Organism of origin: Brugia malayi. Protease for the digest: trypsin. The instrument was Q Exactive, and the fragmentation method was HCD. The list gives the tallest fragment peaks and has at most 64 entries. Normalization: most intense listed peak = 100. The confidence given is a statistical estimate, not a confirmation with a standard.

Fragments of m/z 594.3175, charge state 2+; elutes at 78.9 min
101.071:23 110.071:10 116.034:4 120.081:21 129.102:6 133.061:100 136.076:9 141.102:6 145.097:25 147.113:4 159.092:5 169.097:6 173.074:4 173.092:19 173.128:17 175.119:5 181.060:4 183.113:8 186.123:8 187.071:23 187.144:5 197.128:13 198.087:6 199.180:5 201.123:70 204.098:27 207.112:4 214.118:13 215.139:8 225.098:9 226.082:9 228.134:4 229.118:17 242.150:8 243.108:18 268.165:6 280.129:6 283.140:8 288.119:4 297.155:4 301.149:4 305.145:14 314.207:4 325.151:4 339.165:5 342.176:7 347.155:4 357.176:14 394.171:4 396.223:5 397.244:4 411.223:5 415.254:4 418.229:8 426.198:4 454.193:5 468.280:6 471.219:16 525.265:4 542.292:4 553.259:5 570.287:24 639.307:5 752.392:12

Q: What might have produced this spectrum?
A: DLQNVSIITAN, 99%

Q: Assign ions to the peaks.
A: 101.071 Imm-Q, 116.034 y1-17, 133.061 y1, 145.097 internal TA-28, 173.092 internal TA, 186.123 internal NV-28, 187.071 y2-17, 187.144 internal IT-28, 197.128 internal IT-18, 201.123 a2, 204.098 y2, 214.118 internal NV, 215.139 internal IT, 229.118 b2, 242.150 internal LQ, 243.108 internal QN, 283.140 internal NVS-18, 288.119 y3-17, 301.149 internal NVS, 305.145 y3, 314.207 internal SII, 339.165 b3-18, 342.176 internal QNV, 357.176 b3, 415.254 internal SIIT, 418.229 y4, 454.193 b4-17, 471.219 b4, 542.292 a5, 553.259 b5-17, 570.287 b5, 639.307 b6-18, 752.392 b7-18

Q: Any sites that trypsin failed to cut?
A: Zero.